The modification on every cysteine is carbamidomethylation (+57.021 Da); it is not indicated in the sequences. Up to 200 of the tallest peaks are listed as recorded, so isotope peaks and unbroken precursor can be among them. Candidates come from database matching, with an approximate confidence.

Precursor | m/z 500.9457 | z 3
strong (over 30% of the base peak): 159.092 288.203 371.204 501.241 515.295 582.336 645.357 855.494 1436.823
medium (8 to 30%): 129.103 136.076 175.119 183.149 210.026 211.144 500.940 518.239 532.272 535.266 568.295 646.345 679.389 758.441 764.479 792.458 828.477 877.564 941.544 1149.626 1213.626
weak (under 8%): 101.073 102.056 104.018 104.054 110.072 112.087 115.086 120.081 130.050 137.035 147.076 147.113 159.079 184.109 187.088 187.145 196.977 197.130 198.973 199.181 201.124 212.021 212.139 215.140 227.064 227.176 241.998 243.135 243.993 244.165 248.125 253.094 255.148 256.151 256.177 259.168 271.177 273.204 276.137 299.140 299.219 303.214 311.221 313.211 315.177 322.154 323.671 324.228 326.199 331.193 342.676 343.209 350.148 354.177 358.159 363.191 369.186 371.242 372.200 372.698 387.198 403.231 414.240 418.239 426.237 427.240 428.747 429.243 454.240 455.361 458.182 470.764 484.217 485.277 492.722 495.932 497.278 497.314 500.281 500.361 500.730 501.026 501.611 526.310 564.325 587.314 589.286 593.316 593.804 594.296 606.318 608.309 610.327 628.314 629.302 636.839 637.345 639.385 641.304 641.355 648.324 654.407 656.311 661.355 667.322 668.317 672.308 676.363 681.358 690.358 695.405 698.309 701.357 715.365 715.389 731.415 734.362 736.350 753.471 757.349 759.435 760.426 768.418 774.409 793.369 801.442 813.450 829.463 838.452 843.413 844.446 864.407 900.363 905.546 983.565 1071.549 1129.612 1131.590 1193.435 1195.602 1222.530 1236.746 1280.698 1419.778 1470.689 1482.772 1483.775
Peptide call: RVDM[Oxidation]KPLLEDIR
Posterior probability: 99%
Formula: C64H113N19O20S
Share of listed intensity explained: 49%
Backbone bonds with an ion: 10 of 11
Source protein: WH2 motif domain containing protein (ACA1_127630, L8GE17)
Protein's organism: Acanthamoeba castellanii
Residues the ladder does not order: R1-V2
Annotation: 288.20 -> y2, 855.49 -> y7, 582.34 -> b5-CH4SO, 371.20 -> b3, 645.36 -> y5, 758.44 -> y6, 1149.63 -> b10-CH4SO, 1213.63 -> b10, 175.12 -> y1, 532.27 -> y4, 183.15 -> PL-CO internal, 211.14 -> PL internal, 679.39 -> b6-CH4SO, 518.24 -> b4, 568.30 -> PLLED internal, 454.24 -> b4-CH4SO, 403.23 -> y3, 120.08 -> b2-NH3^2+, 343.21 -> a3, 271.18 -> y2-NH3, 199.18 -> LL-CO internal, 112.09 -> Imm-R-NH3, 324.23 -> PLL internal, 629.30 -> b5-NH3, 215.14 -> LE-CO internal, 102.06 -> Imm-E, 358.16 -> LED internal, 363.19 -> b6-H2O^2+, 243.14 -> LE internal, 276.14 -> M[Oxidation]K internal, 256.18 -> b2, 354.18 -> b3-NH3, 104.05 -> Imm-M, 485.28 -> b8^2+, 323.67 -> b5^2+, 227.18 -> LL internal, 372.20 -> b6^2+

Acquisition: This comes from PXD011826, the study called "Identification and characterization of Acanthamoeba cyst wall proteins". Sample source (organism): Acanthamoeba castellanii str. Neff. Proteomic identification of cyst wall proteins of Acanthamoeba castellanii from purified mature cyst walls. Biological replicates were digested in solution or in gel with trypsin or chymotrypsin and analysed by LC-MS/MS to identify lectin families. Sample details: strain: Neff; material: purified mature cyst walls. Proteolysis was carried out with trypsin.